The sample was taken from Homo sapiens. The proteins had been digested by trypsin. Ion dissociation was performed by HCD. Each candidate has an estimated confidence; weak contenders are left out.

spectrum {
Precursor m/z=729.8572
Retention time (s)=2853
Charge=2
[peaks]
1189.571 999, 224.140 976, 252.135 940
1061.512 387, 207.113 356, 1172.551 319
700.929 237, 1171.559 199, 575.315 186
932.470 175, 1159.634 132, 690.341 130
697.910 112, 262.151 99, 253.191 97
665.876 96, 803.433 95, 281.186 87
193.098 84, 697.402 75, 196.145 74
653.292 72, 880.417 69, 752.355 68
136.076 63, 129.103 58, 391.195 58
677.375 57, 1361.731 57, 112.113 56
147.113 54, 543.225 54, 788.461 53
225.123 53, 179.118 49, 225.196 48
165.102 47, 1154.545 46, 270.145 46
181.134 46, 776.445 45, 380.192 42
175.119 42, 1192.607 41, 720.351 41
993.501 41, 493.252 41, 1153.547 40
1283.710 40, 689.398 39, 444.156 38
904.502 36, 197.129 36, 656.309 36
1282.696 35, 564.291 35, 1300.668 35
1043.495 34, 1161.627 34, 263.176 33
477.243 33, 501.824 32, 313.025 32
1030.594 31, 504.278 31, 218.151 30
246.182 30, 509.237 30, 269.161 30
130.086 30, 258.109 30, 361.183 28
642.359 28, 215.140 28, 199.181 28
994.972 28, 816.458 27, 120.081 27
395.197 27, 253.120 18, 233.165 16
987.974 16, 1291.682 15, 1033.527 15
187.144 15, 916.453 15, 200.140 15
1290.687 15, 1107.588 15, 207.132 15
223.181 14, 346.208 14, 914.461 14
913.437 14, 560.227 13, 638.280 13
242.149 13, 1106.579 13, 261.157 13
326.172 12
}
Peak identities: 175.119 (y(1) +R), 262.151 (y(2) +S), 391.195 (y(3) +E), 504.278 (y(4) +L), 575.315 (y(5) +A), 690.341 (y(6) +D), 803.433 (y(7) +I), 932.470 (y(8) +E), 1061.512 (y(9) +E), 1189.571 (y(10) +Q), 270.145 (b(2) +(ac)-NL), 914.461 (y(8)-H2O), 1043.495 (y(9)-H2O), 1171.559 (y(10)-H2O), 1172.551 (y(10)-NH3), 252.135 (b(2)-H2O), 253.120 (b(2)-NH3), 380.192 (b(3)-H2O), 509.237 (b(4)-H2O), 638.280 (b(5)-H2O), 242.149 (a(2)), 258.109 (int QE)
Top candidate: (ac)-NLQEEIDALESR
Est. probability: 0.99
Competing matches: none close
Modifications: acetylation on the N-terminus
Elemental formula: C60H99N17O25
Calculated mass: 1457.6998 Da
Mass error: +0.0 ppm
Share of listed intensity explained: 46%
Order taken from the database: N1-L2